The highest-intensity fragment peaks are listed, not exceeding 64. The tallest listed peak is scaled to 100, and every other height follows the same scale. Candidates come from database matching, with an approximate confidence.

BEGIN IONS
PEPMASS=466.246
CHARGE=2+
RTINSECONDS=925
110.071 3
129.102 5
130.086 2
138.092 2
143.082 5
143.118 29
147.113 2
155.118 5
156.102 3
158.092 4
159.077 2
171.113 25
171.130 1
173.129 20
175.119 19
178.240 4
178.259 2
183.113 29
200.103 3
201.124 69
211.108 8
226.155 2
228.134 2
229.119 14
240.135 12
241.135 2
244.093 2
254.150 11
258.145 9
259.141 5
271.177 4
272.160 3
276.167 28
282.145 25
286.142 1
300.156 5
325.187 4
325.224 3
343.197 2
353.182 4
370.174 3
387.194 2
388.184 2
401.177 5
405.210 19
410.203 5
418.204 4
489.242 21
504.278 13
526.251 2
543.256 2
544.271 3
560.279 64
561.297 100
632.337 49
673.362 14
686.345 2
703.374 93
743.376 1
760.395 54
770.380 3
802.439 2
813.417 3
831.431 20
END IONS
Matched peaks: [(143.082, "int AA"), (143.118, "int VA-CO"), (158.092, "y1-NH3"), (171.113, "int VA"), (175.119, "y1"), (200.103, "int AAG"), (201.124, "a2"), (211.108, "b2-H2O"), (228.134, "int AGV"), (229.119, "b2"), (259.141, "y2-NH3"), (272.160, "a3"), (276.167, "y2"), (282.145, "b3-H2O"), (286.142, "int GVE"), (300.156, "b3"), (353.182, "b4-H2O"), (388.184, "y3-NH3"), (405.210, "y3"), (410.203, "b5-H2O"), (504.278, "y4"), (544.271, "y5-NH3"), (561.297, "y5"), (632.337, "y6"), (686.345, "y7-NH3"), (703.374, "y7"), (802.439, "y8")]
Putative peptide: EVAAGVETR
Confidence in the match: very high
Modified residues: none
Calculated mass: 930.4771 Da
Intensity explained: 62%
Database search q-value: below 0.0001
Organism: Moorella thermoacetica

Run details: The biological source of the sample is Moorella thermoacetica ATCC 39073. The sample: strain: ATCC 39073. Proteins were digested with trypsin. Mass spectrometer Orbitrap Fusion Lumos, fragmentation HCD.